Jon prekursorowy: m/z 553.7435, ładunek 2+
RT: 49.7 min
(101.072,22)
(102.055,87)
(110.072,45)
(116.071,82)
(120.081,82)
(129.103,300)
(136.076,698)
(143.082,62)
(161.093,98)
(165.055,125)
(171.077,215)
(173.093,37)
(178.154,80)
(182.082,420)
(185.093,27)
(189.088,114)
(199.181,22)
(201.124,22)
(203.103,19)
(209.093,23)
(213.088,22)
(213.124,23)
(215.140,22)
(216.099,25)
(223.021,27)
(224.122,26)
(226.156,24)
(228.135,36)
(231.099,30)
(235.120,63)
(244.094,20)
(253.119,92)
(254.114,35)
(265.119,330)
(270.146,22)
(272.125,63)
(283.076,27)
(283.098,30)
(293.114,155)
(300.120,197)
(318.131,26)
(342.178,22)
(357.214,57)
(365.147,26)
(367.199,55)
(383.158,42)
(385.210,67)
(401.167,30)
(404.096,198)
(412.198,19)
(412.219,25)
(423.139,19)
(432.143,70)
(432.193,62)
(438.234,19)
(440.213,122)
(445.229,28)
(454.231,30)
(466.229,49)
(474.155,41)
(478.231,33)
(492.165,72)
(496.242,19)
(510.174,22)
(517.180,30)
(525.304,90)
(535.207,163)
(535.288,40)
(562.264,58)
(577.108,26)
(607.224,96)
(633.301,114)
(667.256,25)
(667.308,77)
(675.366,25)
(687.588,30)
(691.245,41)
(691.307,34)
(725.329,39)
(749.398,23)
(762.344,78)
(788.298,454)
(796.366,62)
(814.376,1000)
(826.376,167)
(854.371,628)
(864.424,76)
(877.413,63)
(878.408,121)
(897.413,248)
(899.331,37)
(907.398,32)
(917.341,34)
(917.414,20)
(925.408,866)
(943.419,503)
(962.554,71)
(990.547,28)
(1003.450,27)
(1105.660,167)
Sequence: YEFREEAY (0.99)
Modified residues: none; Elemental formula: C51H67N11O17; Mass error: +0.7 ppm; Share of listed intensity explained: 52%; Cleavages seen: 6 of 7; Protein's organism: Homo sapiens
Matched peaks:
* 814.376 = y(6)
* 925.408 = b(7)
* 136.076 = imm(Y)
* 854.371 = b(6)
* 943.419 = y(7)
* 182.082 = y(1)
* 265.119 = a(2)
* 897.413 = a(7)
* 826.376 = a(6)
* 293.114 = b(2)
* 253.119 = y(2)
* 102.055 = imm(E)
* 120.081 = imm(F)
* 667.308 = y(5)
* 796.366 = y(6)-H2O
* 562.264 = int(EFRE)
* 725.329 = b(5)
* 907.398 = b(7)-H2O

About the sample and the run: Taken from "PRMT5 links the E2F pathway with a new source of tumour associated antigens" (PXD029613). Derived from Homo sapiens. HLA class I complexes immunoprecipitated with W6/32 antibody, eluted with acetic acid, peptides separated on ProSwift RP-1S into two pooled fractions (even/odd), label-free, Orbitrap Fusion Lumos. Experimental condition: strain: HCT116; material: colon cancer cells. Sample preparation did not include digestion with a protease. Instrument for these spectra: Orbitrap Fusion Lumos.